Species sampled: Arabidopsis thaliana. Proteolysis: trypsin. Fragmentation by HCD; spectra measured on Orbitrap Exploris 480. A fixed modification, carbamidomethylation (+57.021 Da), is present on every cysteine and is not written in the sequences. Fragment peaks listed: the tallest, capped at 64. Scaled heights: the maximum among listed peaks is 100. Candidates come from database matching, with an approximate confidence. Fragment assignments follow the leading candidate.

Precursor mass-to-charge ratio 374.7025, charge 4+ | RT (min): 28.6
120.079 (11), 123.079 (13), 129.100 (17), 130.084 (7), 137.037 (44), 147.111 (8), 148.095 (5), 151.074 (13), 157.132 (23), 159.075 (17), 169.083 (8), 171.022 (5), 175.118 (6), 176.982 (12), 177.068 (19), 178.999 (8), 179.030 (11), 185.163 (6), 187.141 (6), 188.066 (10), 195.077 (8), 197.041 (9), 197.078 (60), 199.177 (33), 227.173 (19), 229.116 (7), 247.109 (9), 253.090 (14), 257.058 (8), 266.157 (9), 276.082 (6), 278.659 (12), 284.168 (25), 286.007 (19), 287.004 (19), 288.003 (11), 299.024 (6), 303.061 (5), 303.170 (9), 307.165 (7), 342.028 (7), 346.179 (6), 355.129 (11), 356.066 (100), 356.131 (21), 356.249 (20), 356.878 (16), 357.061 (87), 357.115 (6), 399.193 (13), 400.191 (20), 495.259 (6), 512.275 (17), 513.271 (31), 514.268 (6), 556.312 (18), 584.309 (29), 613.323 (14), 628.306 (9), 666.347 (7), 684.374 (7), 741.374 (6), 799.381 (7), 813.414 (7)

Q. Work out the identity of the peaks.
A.
  147.11 y1
  284.17 y2
  399.19 y3
  512.28 y4
  613.32 y5
  307.17 y5++
  799.38 y7
  400.19 y7++
  513.27 b5
  584.31 b6
  129.10 y1-H2O
  130.08 y1-NH3
  266.16 y2-H2O
  666.35 y6-H2O
  495.26 b5-H2O
  157.13 a2
  556.31 a6

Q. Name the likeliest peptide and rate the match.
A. AIRDGAIDATIDHK
Estimated confidence: confident
Next best: none in contention

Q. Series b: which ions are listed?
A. b5 and b6.

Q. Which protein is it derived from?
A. 26S proteasome non-ATPase regulatory subunit 3 homolog A (RPN3A, Q9LNU4), residues 397 to 410 (other genes whose proteins hold it: 4).